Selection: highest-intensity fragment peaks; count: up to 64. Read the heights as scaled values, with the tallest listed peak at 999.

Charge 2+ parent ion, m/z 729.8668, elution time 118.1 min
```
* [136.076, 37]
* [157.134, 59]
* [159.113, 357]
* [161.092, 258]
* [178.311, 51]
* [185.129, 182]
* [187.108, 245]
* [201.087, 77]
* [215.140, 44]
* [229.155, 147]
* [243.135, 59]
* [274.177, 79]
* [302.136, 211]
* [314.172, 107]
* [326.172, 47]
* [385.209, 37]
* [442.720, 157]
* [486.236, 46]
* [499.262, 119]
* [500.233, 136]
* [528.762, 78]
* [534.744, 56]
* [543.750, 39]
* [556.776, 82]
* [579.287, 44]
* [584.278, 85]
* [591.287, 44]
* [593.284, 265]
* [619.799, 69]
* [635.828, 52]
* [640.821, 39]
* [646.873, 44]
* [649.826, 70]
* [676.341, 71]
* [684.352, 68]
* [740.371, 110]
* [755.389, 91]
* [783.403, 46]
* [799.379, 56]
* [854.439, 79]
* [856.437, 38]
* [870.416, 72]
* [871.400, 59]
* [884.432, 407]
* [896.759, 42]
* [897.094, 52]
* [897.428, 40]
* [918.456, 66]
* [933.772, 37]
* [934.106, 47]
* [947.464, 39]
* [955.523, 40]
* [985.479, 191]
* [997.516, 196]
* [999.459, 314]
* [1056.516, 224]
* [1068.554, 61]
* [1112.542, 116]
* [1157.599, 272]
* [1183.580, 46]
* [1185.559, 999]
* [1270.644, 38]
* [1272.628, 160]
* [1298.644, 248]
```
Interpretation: SVDPLDRAMAELAA, firm
Matched intensity: 61%; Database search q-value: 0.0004; Protein: Gelsolin (GSN, P06396); Measured neutral mass: 1457.719 Da; Order not fixed by the main ion series: S1-V2, P4-L5, D6-R7
Fragment matches:
157.134  int(LA-28)
159.113  a2
161.092  y2
185.129  int(LA)
187.108  b2
201.087  int(AE)
215.140  int(EL-28)
243.135  int(EL)
274.177  y3
302.136  b3
314.172  int(AEL)
326.172  int(DPL)
385.209  y4-18
528.762  b10^2
584.278  b11-18^2
593.284  b11^2
640.821  b12-18^2
649.826  b12^2
676.341  y7
684.352  int(PLDRAM)
783.403  b7
854.439  b8
947.464  y9
985.479  b9
1056.516  b10
1157.599  y11
1185.559  b11
1270.644  a12
1272.628  y12
1298.644  b12

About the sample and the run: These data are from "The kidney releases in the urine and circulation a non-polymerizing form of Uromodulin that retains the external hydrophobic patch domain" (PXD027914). The biological material was derived from Homo sapiens. Experimental condition: method: Orbitrap Fusion Lumos, chymotrypsin digest, EThcD. Protein cleavage by chymotrypsin. Tandem mass spectra were obtained by HCD.